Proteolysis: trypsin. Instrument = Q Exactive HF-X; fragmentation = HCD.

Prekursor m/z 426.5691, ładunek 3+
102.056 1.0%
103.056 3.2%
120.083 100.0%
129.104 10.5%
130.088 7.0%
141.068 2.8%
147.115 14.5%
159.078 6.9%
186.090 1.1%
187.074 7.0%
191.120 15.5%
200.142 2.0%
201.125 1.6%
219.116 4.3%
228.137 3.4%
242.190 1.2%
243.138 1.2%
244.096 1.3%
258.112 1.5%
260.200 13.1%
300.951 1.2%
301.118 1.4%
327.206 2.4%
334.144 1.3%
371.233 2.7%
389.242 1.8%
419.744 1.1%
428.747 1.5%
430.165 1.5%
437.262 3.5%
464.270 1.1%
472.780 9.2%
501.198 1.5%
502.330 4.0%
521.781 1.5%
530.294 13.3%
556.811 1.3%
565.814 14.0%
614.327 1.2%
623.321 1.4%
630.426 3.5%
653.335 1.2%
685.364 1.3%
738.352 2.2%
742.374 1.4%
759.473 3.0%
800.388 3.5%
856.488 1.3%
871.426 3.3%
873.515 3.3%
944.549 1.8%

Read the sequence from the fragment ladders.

The uncharged mass of the precursor at m/z 426.5691 (3+) is 1276.685 Da.

y-ion ladder, read starting at the C-terminus, from H2O plus a proton (19.018):
y1 147.115: +128.097 = K
y2 260.200: +113.085 = L/I
y3 389.242: +129.042 = E
y4 502.330: +113.088 = L/I
y5 630.426: +128.096 = K
y6 759.473: +129.047 = E
y7 873.515: +114.042 = N
y8 944.549: +71.034 = A
Beyond the last y ion, up to the whole peptide (MH+): 333.14 = a gap that fits F + W (order open)

b series from the N-terminal end, starting value H+ (1.007):
b2 219.116: +218.109 = a gap that fits A + F (order open)
b3 334.144: +115.028 = D

The steps fix [gap 218.109]DANEKLELK, where a mass stands for residues that they leave open. L stands for leucine or isoleucine, which have the same mass.

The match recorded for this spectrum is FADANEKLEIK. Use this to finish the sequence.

218.109 Da is FA, whose residues add up to 218.106.
Its calculated mass is 1276.666 Da, and the precursor gives 1276.685.

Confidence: 99%
Annotated peaks: 102.056: E immonium; 120.083: F immonium; 129.104: y1-H2O; 130.088: y1-NH3; 147.115: y1; 159.078: internal-AD-CO; 186.090: internal-AN; 187.074: internal-AD; 191.120: a2; 219.116: b2; 242.190: y2-H2O; 243.138: internal-LE; 244.096: internal-NE; 258.112: internal-ADA; 260.200: y2; 301.118: internal-DAN; 334.144: b3; 371.233: y3-H2O; 389.242: y3; 428.747: y7-NH3(2+); 430.165: internal-DANE; 437.262: y7(2+); 464.270: y8-NH3(2+); 472.780: y8(2+); 502.330: y4; 521.781: y9-NH3(2+); 530.294: y9(2+); 556.811: y10-H2O(2+); 565.814: y10(2+); 630.426: y5; 759.473: y6; 856.488: y7-NH3; 873.515: y7; 944.549: y8